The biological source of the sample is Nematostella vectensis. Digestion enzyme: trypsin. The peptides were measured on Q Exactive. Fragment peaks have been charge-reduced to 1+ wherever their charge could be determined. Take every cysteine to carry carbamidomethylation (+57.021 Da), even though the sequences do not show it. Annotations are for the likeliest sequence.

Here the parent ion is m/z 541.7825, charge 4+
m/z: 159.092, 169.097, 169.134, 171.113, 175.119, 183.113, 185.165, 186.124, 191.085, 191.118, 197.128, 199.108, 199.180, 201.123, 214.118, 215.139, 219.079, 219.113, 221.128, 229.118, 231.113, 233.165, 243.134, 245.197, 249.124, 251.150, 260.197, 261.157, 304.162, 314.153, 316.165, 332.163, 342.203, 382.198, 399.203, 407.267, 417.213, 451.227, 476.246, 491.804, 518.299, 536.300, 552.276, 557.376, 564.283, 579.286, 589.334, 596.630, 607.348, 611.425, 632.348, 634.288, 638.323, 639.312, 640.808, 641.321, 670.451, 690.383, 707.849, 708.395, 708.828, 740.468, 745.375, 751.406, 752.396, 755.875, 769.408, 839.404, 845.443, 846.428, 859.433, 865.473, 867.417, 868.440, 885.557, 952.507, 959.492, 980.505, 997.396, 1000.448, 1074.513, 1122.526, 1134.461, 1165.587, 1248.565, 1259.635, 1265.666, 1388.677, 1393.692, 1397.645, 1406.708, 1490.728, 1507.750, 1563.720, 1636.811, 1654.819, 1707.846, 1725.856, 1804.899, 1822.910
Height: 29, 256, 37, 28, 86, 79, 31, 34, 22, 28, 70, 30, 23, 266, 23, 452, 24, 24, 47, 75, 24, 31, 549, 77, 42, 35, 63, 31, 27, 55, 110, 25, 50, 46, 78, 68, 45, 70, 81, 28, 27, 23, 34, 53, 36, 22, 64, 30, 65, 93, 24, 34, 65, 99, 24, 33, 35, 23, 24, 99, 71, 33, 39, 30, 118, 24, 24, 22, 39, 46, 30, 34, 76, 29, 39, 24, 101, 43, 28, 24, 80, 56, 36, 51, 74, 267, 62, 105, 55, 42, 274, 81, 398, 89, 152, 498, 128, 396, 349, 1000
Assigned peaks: 260.197 -> y2 +LK; 407.267 -> y3 +F; 536.300 -> y4 +E; 607.348 -> y5 +A; 708.395 -> y6 +T; 845.443 -> y7 +H; 959.492 -> y8 +N; 1074.513 -> y9 +D; 1259.635 -> y11 +GK; 1406.708 -> y12 +F; 1507.750 -> y13 +T; 1654.819 -> y14 +F; 552.276 -> y14+++; 1725.856 -> y15 +A; 1822.910 -> y16 +P; 641.321 -> y17+++ +V; 243.134 -> b2 +IE; 342.203 -> b3 +V; 518.299 -> y4-H2O; 589.334 -> y5-H2O; 690.383 -> y6-H2O; 1388.677 -> y12-H2O; 1490.728 -> y13-NH3; 745.375 -> y13-H2O++; 1636.811 -> y14-H2O; 1707.846 -> y15-H2O; 1804.899 -> y16-H2O; 215.139 -> a2; 169.097 -> int PA; 169.134 -> int VP-CO; 186.124 -> int GK; 191.118 -> int AF-CO; 197.128 -> int VP; 201.123 -> int EV-CO; 219.113 -> int AF; 221.128 -> int FT-CO; 229.118 -> int EV; 231.113 -> int FT-H2O; 233.165 -> int FL-CO; 249.124 -> int FT; 261.157 -> int FL; 316.165 -> int PAF; 417.213 -> int PAFT; 564.283 -> int PAFTF
Candidate sequences:
  IEVPAFTFGKDNHTAEFLK (confidence 0.99)
Mods: none
Monoisotopic mass: 2163.1001 Da
Precursor mass error: +0.4 ppm
Cleavages seen: 15 of 18
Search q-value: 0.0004
Protein: Elongation factor 1-gamma (NEMVEDRAFT_v1g178546, A7RIW1)
Position in protein: 29-47
Observed mass: 2163.101 Da